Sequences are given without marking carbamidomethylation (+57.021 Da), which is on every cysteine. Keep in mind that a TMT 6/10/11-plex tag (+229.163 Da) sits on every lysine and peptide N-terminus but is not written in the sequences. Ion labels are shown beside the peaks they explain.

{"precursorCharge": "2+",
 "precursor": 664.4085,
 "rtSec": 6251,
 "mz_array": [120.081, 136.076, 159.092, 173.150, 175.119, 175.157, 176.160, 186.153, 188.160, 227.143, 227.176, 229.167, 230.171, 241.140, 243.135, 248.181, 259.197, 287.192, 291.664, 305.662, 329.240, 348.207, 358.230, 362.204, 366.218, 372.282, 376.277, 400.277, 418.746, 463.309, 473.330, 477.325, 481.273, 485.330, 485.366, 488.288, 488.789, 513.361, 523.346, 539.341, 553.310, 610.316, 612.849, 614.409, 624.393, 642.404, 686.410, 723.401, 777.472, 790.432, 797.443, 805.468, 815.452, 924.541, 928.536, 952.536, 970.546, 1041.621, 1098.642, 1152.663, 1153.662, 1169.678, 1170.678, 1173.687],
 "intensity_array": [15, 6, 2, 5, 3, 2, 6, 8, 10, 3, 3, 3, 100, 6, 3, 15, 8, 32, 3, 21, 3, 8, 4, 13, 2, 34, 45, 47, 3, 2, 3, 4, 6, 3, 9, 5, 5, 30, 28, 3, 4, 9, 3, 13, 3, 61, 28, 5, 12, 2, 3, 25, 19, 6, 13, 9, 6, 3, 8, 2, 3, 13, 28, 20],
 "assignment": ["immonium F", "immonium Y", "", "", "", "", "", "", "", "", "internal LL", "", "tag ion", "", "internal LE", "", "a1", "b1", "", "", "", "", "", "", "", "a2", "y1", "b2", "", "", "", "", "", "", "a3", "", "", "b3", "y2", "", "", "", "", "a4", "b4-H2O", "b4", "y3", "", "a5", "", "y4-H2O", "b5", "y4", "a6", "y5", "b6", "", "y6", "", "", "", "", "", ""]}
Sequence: GLLEYFK
Assignment confidence: confident
Not ruled out: n/a
Modifications: only the fixed ones; Backbone bonds with an ion: 6 of 6; Precursor neutral mass: 1326.802 Da; Order taken from the database: none

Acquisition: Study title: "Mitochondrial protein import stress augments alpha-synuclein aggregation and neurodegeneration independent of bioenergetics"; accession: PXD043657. The sample was sourced from Mus musculus. Triton X-100 insoluble spinal cord fraction, EasyPep trypsin/Lys-C digestion, TMT labelling, pooled, high-pH reversed-phase fractionation into 8 fractions, 135 min nanoLC gradient, Orbitrap Fusion Lumos, MS2 at 50k resolution. Conditions of this sample: material: spinal cord, Triton X-100 insoluble fraction; extract: 0.5% Triton X-100 insoluble fraction. Proteins were digested with trypsin. Acquisition was done on Orbitrap Fusion Lumos.